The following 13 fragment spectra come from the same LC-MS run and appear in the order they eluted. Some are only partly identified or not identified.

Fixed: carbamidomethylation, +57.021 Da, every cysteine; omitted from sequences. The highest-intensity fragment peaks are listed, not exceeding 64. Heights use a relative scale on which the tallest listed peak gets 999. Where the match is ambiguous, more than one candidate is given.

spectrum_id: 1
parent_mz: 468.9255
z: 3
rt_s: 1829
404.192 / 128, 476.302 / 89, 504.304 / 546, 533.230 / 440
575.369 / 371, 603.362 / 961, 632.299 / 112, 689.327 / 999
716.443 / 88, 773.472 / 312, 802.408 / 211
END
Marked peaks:
404.192,y3+ +NDR
533.230,y4+ +E
632.299,y5+ +V
689.327,y6+ +G
802.408,y7+ +L
603.362,b5+
716.443,b6+ +L
773.472,b7+ +G
575.369,a5+
Best hit: RYLAVLGVENDR
Assignment confidence: 90%
Modified residues: none; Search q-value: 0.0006; Precursor neutral mass: 1403.755 Da; Residues the ladder does not order: R1-V5, N10-R12

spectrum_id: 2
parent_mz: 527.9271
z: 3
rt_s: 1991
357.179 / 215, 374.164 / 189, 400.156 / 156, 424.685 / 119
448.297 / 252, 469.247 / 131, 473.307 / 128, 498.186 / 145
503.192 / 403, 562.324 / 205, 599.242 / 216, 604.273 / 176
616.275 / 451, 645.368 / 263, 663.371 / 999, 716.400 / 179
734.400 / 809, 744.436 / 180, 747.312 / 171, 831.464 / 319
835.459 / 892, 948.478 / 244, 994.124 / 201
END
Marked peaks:
562.324,y5+
663.371,y6+ +T
734.400,y7+ +A
835.459,y8+ +T
503.192,b4+
616.275,b5+ +L
747.312,b6+ +M
645.368,y6-H2O+
716.400,y7-H2O+
948.478,y9-H2O+
599.242,b5-NH3+
357.179,int(NEL)
Best hit: MQNELMTATNSLTK
Assignment confidence: 90%
Modified residues: none; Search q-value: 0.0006; Precursor neutral mass: 1580.759 Da; Residues the ladder does not order: M1-E4, N10-K14

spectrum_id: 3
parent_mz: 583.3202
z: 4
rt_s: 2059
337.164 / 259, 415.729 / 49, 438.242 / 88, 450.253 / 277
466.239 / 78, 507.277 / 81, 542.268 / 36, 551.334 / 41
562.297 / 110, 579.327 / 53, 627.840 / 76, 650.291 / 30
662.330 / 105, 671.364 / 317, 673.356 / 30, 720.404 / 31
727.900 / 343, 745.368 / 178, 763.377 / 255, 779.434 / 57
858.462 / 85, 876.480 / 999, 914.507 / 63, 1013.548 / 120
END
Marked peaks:
779.434,y7+
876.480,y8+ +P
1013.548,y9+ +H
507.277,y9++
671.364,y12++ +SLQ
337.164,b3+ +AHQ
450.253,b4+ +I
662.330,b6+ +PD
763.377,b7+ +T
727.900,b13++
562.297,y10-H2O++
745.368,b7-H2O+
673.356,int(PPTYTL)
Best hit: AHQIPDTLLSLQHPPTYTLGK
Assignment confidence: 90%
Modified residues: none; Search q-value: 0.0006; Precursor neutral mass: 2329.252 Da; Residues the ladder does not order: A1-Q3, P5-D6, S10-Q12, P15-K21

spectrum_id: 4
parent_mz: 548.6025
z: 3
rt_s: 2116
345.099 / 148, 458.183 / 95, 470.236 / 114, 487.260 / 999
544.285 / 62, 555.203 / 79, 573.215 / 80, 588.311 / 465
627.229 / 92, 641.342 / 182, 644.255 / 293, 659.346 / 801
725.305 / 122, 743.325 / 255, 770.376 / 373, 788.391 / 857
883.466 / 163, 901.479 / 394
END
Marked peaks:
487.260,y4+
588.311,y5+ +T
659.346,y6+ +A
788.391,y7+ +E
901.479,y8+ +L
345.099,b3+ +NDD
458.183,b4+ +L
573.215,b5+ +D
644.255,b6+ +A
743.325,b7+ +V
470.236,y4-NH3+
641.342,y6-H2O+
770.376,y7-H2O+
883.466,y8-H2O+
555.203,b5-H2O+
627.229,b6-NH3+
725.305,b7-H2O+
Best hit: NDDLDAVLEATPQSR
Assignment confidence: 99%
Modified residues: none; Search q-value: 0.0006; Precursor neutral mass: 1642.786 Da; Residues the ladder does not order: N1-D3, P12-R15

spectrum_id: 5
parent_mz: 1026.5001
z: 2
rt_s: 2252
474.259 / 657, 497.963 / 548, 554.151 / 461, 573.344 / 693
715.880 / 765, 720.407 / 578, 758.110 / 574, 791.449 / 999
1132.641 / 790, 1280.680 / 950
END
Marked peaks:
474.259,y5+
573.344,y6+ +V
720.407,y7+ +F
791.449,y8+ +A
Best hit: DGFIAEGPNM(ox)NVAFVVNGGK
Assignment confidence: 60%
Other contenders: another sequence or form (40%)
Precursor neutral mass: 2050.986 Da

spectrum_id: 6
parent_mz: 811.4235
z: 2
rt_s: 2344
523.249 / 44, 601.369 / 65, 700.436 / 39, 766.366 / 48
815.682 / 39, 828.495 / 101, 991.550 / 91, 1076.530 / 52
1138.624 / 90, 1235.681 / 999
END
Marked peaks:
601.369,y5+
700.436,y6+ +V
828.495,y7+ +Q
991.550,y8+ +Y
1138.624,y9+ +F
1235.681,y10+ +P
Best hit: GSNQPFYQVLVDVR
Assignment confidence: 90%
Modified residues: none; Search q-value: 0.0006; Precursor neutral mass: 1620.832 Da; Residues the ladder does not order: G1-Q4, L10-R14

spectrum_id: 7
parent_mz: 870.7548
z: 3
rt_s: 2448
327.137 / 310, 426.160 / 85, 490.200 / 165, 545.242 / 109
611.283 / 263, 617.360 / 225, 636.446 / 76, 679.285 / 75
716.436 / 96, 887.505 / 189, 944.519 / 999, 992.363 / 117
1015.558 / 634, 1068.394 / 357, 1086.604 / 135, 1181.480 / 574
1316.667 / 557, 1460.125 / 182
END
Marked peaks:
617.360,y6+
716.436,y7+ +V
887.505,y9+ +GN
944.519,y10+ +G
1015.558,y11+ +A
1086.604,y12+ +A
1316.667,y14+ +TE
327.137,b2+ +YY
490.200,b3+ +Y
1068.394,b8+
1181.480,b9+ +L
Best hit: YYYFDSDNLITEAAGGNVSAQALK
Assignment confidence: 90%
Modified residues: none; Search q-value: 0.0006; Precursor neutral mass: 2609.243 Da; Residues the ladder does not order: F4-N8, T11-E12, G16-N17, S19-K24

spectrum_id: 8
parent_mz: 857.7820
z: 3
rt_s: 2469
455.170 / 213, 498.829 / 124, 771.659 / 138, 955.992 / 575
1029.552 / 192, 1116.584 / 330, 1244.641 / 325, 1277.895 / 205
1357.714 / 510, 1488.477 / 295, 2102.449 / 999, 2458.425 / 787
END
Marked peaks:
1029.552,y9+
1116.584,y10+ +S
1244.641,y11+ +Q
1357.714,y12+ +L
955.992,y17++
Best hit: FALSLEPNNEVLQSYAAHVAELR
Assignment confidence: 60%
Other contenders: another sequence or form (40%)
Precursor neutral mass: 2570.324 Da

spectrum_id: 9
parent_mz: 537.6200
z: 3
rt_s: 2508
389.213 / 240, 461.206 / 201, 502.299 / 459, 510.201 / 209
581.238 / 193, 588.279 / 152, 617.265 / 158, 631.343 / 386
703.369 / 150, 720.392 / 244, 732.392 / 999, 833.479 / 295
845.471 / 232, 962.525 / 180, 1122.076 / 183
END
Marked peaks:
389.213,y3+ +NQK
502.299,y4+ +I
631.343,y5+ +E
732.392,y6+ +T
845.471,y7+ +I
Best hit: TYWTTLITEINQK
Assignment confidence: 90%
Modified residues: none; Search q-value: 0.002; Precursor neutral mass: 1609.838 Da; Residues the ladder does not order: T1-L6, N11-K13

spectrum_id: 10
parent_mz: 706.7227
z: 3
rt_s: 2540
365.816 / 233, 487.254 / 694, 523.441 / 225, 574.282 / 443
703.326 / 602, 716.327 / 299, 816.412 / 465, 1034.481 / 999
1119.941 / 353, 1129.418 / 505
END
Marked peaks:
487.254,y4+
574.282,y5+ +S
703.326,y6+ +E
816.412,y7+ +L
1034.481,y9+ +SM
Best hit: TLLVLSGVTSISMLESPENK
Assignment confidence: 90%
Modified residues: none; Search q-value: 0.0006; Precursor neutral mass: 2117.146 Da; Residues the ladder does not order: T1-I11, S12-M13, P17-K20

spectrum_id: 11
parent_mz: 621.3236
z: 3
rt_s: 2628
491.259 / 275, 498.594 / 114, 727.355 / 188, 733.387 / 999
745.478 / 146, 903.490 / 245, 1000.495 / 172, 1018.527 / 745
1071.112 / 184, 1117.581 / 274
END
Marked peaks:
491.259,y4+
733.387,y6+ +LE
903.490,y8+ +GI
1018.527,y9+ +D
1117.581,y10+ +V
1000.495,y9-H2O+
727.355,b8-H2O+
Best hit: SSVAEGLTVDGILESWAK
Assignment confidence: 90%
Modified residues: none; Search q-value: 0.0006; Species: Arabidopsis thaliana; Precursor neutral mass: 1860.949 Da; Residues the ladder does not order: S1-T8, G11-I12, L13-E14, S15-K18

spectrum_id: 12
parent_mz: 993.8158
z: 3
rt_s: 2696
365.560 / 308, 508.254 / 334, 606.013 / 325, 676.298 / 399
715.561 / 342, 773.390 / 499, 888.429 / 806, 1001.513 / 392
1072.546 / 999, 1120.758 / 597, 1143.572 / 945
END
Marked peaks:
773.390,y7+
888.429,y8+ +D
1001.513,y9+ +L
1072.546,y10+ +A
1143.572,y11+ +A
508.254,b5+
Best hit: GFGFVQMSNENEVNVAIAALDGQNLEGR
Assignment confidence: 60%
Other contenders: another sequence or form (40%)
Precursor neutral mass: 2978.426 Da

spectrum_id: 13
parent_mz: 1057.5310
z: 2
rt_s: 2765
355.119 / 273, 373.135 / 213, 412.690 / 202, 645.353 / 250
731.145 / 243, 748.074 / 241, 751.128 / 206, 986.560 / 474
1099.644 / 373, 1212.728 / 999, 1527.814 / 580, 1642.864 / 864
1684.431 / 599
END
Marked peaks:
645.353,y5+
986.560,y8+ +ELV
1099.644,y9+ +L
1212.728,y10+ +L
1642.864,y14+
373.135,b3+ +EDQ
Best hit: EDQVDDAELLELVELEVR
Assignment confidence: 90%
Modified residues: none; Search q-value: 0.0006; Precursor neutral mass: 2113.047 Da; Residues the ladder does not order: E1-Q3, D5-E8, E11-V13, E14-R18

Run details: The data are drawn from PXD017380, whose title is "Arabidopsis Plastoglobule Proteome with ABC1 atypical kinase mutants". The sample comes from Arabidopsis thaliana. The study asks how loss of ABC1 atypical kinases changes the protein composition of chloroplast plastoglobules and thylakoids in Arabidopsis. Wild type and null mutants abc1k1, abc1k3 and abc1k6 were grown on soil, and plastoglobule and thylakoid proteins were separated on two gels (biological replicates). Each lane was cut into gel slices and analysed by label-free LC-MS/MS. Sample details: strain: Col-0; time: 2.5 weeks growth; medium: soil, 16 hour photoperiod. The proteins had been digested by trypsin. The data come from Q Exactive.